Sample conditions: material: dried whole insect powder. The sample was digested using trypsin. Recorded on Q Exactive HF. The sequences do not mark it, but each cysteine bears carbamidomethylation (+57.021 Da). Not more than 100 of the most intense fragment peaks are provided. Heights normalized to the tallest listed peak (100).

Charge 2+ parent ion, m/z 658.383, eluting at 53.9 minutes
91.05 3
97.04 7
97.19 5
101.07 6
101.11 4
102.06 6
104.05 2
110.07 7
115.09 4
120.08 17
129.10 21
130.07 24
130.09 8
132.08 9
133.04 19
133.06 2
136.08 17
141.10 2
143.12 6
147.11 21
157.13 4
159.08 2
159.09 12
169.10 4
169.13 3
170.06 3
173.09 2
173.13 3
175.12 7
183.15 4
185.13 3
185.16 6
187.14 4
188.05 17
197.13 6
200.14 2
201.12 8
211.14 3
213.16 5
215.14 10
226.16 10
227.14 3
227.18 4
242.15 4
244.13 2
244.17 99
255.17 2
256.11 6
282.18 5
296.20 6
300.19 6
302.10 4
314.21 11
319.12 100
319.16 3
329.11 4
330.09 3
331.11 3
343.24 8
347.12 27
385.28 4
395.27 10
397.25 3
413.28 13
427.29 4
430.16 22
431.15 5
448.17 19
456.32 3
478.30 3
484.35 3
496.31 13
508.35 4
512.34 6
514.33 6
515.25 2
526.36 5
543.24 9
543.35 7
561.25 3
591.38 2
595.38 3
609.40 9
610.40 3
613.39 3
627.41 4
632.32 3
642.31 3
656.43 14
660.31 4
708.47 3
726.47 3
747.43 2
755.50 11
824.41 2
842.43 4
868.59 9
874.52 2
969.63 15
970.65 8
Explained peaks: 147.11 y(1)+ +K, 244.17 y(2)+ +P, 343.24 y(3)+ +V, 456.32 y(4)+ +L, 543.35 y(5)+ +S, 656.43 y(6)+ +L, 755.50 y(7)+ +V, 868.59 y(8)+ +L, 969.63 y(9)+ +T, 347.12 b(2)+ +CW, 448.17 b(3)+ +T, 561.25 b(4)+ +L, 660.31 b(5)+ +V, 129.10 y(1)-H2O+, 130.09 y(1)-NH3+, 226.16 y(2)-H2O+, 227.14 y(2)-NH3+, 329.11 b(2)-H2O+, 430.16 b(3)-H2O+, 543.24 b(4)-H2O+, 642.31 b(5)-H2O+, 842.43 b(7)-H2O+, 133.04 a(1)+, 319.12 a(2)+, 632.32 a(5)+, 169.13 internal VP-CO, 173.13 internal LS-CO, 185.16 internal LV-CO, 187.14 internal TL-CO, 197.13 internal VP, 201.12 internal LS, 213.16 internal LV, 215.14 internal TL, 282.18 internal VLS-H2O, 296.20 internal TLV-H2O, 300.19 internal VLS, 314.21 internal TLV, 397.25 internal SLVP, 413.28 internal LVLS, 427.29 internal TLVL, 101.11 immonium K, 159.09 immonium W
Proposed peptide: CWTLVLSLVPK 99%
Mods: only the fixed ones; Molecular formula: C62H102N14O15S; Calculated mass: 1314.7370 Da; Share of listed intensity explained: 64%; Cleavages seen: 9 of 10; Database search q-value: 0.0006; Precursor neutral mass: 1314.751 Da; Order not fixed by the main ion series: C1-W2